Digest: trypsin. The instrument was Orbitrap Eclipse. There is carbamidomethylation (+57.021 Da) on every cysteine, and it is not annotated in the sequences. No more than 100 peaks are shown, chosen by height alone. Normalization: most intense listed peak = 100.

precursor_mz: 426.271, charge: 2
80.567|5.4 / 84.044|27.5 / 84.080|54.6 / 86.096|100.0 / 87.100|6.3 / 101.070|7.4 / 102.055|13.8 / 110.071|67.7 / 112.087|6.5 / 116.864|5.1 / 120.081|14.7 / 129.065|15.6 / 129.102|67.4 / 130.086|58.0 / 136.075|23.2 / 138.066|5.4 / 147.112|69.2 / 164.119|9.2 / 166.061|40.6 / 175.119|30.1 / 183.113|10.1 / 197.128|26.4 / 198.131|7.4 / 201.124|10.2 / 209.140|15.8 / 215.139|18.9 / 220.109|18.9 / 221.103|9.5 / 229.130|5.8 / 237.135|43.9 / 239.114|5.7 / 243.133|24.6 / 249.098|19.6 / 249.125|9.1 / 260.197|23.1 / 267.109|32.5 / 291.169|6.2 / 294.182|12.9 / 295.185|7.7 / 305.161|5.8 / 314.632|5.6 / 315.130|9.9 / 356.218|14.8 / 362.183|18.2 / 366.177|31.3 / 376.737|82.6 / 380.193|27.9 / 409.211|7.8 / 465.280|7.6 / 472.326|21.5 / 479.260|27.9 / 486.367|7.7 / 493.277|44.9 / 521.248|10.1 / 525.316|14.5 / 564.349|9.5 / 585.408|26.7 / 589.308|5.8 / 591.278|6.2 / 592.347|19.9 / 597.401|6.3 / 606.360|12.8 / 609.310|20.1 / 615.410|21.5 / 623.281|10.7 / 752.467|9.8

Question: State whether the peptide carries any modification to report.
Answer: No reportable modification.

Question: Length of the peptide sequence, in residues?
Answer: The peptide has 7 residues.

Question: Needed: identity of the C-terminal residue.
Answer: It is lysine (K).

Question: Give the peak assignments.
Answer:
| m/z | ion |
|---|---|
| 147.112 | y1 +K |
| 260.197 | y2 +I |
| 486.367 | y4 +LL |
| 615.410 | y5 +E |
| 752.467 | y6 +H |
| 376.737 | y6 2+ |
| 237.135 | b2 +VH |
| 366.177 | b3 +E |
| 479.260 | b4 +L |
| 592.347 | b5 +L |
| 129.102 | y1-H2O |
| 130.086 | y1-NH3 |
| 597.401 | y5-H2O |
| 209.140 | a2 |
| 564.349 | a5 |
| 215.139 | internal EL-CO |
| 239.114 | internal HE-CO |
| 243.133 | internal EL |
| 249.098 | internal HE-H2O |
| 267.109 | internal HE |
| 356.218 | internal ELL |
| 362.183 | internal HEL-H2O |
| 380.193 | internal HEL |
| 493.277 | internal HELL |
| 84.044 | immonium E-H2O |
| 84.080 | immonium K-NH3 |
| 86.096 | immonium L/I |
| 102.055 | immonium E |
| 110.071 | immonium H |
| 87.100 | immonium L/I isotope |

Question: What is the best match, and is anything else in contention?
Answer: VHELLIK [0.99]